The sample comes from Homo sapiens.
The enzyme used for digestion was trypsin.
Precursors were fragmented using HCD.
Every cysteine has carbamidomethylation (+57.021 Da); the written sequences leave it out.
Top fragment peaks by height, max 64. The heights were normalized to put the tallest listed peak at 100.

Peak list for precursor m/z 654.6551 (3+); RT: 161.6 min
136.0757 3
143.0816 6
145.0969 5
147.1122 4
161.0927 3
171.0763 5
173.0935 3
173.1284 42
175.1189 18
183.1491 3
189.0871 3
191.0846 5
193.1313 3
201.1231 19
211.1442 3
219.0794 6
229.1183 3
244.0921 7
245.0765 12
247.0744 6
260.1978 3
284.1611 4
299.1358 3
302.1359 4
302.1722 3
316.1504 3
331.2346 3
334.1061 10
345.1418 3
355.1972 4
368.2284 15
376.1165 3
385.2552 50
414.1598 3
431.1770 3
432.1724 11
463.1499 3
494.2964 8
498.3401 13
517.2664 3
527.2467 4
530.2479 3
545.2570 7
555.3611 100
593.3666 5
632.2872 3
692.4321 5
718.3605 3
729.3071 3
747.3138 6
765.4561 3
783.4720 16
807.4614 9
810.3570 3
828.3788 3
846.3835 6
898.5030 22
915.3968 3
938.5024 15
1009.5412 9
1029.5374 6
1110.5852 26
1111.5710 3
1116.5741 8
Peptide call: STQDLSDVSMDEVGIPLR - almost certain, 99%
Mods: none
Error: +1.2 ppm
Share of listed intensity explained: 78%
Cleavages seen: 13 of 17
Protein: Sorbin and SH3 domain-containing protein 1 (SORBS1, Q9BX66)
Precursor neutral mass: 1960.943 Da
Residues the ladder does not order: S1-T2, Q3-D4, E12-V13, P16-L17
What each peak is:
175.1189 → y1
385.2552 → y3
193.1313 → y3++
498.3401 → y4
555.3611 → y5
783.4720 → y7
898.5030 → y8
1029.5374 → y9
1116.5741 → y10
189.0871 → b2
432.1724 → b4
545.2570 → b5
632.2872 → b6
747.3138 → b7
846.3835 → b8
368.2284 → y3-NH3
765.4561 → y7-H2O
171.0763 → b2-H2O
299.1358 → b3-H2O
414.1598 → b4-H2O
527.2467 → b5-H2O
729.3071 → b7-H2O
828.3788 → b8-H2O
915.3968 → b9-H2O
161.0927 → a2
173.1284 → int LS-CO
183.1491 → int IP-CO
191.0846 → int SM-CO
201.1231 → int LS
211.1442 → int IP
219.0794 → int SM
229.1183 → int DL
244.0921 → int QD
245.0765 → int DE
247.0744 → int MD
302.1359 → int SDV
316.1504 → int DLS
334.1061 → int SMD
345.1418 → int TQD
376.1165 → int MDE
431.1770 → int DLSD
463.1499 → int SMDE